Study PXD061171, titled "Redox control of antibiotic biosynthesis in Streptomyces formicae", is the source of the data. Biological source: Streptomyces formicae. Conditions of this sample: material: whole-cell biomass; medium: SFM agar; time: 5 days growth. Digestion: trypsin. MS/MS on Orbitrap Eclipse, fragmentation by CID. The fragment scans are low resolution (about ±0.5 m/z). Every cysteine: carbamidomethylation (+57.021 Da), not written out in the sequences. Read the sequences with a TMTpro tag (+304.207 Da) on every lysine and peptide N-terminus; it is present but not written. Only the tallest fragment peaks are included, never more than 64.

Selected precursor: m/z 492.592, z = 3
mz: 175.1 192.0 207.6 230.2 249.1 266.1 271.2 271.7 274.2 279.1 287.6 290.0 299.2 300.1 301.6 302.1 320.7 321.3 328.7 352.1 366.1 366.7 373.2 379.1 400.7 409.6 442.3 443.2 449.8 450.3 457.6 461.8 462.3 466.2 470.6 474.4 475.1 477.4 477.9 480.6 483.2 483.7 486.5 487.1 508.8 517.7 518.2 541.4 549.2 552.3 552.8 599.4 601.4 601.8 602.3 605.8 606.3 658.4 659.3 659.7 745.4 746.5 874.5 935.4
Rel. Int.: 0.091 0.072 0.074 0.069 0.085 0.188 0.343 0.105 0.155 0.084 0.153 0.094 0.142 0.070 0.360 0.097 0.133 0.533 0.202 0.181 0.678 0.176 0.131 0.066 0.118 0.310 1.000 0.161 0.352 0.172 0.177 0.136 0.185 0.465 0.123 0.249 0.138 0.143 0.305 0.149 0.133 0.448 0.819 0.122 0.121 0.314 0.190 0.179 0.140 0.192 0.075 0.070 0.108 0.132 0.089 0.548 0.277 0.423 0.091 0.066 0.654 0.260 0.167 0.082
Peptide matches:
1. HCESGDIVVR - very strong
Modifications: only the fixed ones
Elemental formula: C55[13C]7H103N17[15N]2O20S
Calculated mass: 1474.7523 Da
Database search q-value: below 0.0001
From protein: Diaminopimelate decarboxylase (lysA, A0A291QFJ8)
Stretches of unproven order: none
Fragment assignments: 175.1 is y1, 274.2 is y2, 301.6 is y5²⁺ or b2²⁺, 366.1 is b3²⁺, 373.2 is y3 or y7²⁺, 409.6 is b4²⁺, 442.3 is b1, 443.2 is b1 iso1, 486.5 is y4, 517.7 is y9²⁺, 552.3 is b7²⁺, 601.4 is y5, 601.8 is b8²⁺, 658.4 is y6, 659.3 is y6 iso1, 745.4 is y7, 746.5 is y7 iso1, 874.5 is y8